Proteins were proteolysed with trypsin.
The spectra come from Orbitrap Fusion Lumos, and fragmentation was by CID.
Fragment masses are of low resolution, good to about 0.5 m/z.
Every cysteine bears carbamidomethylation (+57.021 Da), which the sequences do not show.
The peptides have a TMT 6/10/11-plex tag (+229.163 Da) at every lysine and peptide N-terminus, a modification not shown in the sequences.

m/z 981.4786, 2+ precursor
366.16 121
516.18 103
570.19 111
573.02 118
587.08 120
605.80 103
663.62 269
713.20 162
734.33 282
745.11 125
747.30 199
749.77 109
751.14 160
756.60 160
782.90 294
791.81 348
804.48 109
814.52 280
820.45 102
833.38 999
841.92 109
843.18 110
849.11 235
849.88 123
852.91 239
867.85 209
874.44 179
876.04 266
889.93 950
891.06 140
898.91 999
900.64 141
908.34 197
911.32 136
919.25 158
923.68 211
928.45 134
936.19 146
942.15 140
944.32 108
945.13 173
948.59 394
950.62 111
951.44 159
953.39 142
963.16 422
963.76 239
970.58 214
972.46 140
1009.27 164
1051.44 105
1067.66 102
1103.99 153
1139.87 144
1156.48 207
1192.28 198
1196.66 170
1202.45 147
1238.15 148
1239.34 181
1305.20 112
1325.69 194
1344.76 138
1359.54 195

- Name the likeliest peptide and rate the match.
  TNAANIHSGDDWATLF (prob. 99%)

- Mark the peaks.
  516.18 b_3+, 734.33 y_6-H2O+, 791.81 b_13++, 814.52 b_6+, 898.91 b_15++, 951.44 b_7+, 972.46 precursor-H2O++, 1325.69 b_11+

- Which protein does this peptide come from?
  Golgi brefeldin A resistant guanine nucleotide exchange factor 1 (Gbf1, F1M8X9), residues 1253 to 1268.

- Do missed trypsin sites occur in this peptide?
  Zero missed sites.

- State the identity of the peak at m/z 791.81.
  What appears at m/z 791.81 is b_13++, namely the first 13 residues (TNAANIHSGDDWA), charge 2+.

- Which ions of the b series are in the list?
  b3, b6, b7, b11, b13 and b15.